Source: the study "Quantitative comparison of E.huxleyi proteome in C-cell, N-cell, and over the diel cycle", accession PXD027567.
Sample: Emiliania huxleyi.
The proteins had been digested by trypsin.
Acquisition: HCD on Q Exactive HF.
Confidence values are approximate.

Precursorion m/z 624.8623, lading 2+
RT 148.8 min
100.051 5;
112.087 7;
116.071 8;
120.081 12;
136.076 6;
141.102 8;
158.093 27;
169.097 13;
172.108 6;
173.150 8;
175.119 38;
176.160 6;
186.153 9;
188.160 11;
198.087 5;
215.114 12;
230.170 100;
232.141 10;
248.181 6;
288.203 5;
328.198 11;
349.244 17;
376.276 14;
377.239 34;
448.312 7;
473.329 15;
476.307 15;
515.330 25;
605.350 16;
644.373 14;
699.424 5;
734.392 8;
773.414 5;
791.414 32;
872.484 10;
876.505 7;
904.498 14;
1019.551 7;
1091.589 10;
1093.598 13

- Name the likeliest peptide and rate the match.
  [TMT6plex]-FVEEGLLGR [very high, 99%]

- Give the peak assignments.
  y1 +R 175.119
y2 +G 232.141
y5 +GLL 515.330
y6 +E 644.373
y7 +E 773.414
y8 +V 872.484
b1 +[TMT6plex]-F 377.239
b2 +V 476.307
b3 +E 605.350
b4 +E 734.392
b5 +G 791.414
b6 +L 904.498
y1-NH3 158.093
y2-NH3 215.114
y3-NH3 328.198
a1 349.244
a2 448.312
a6 876.505
immonium R-NH3 112.087
immonium F 120.081
intact tag 230.170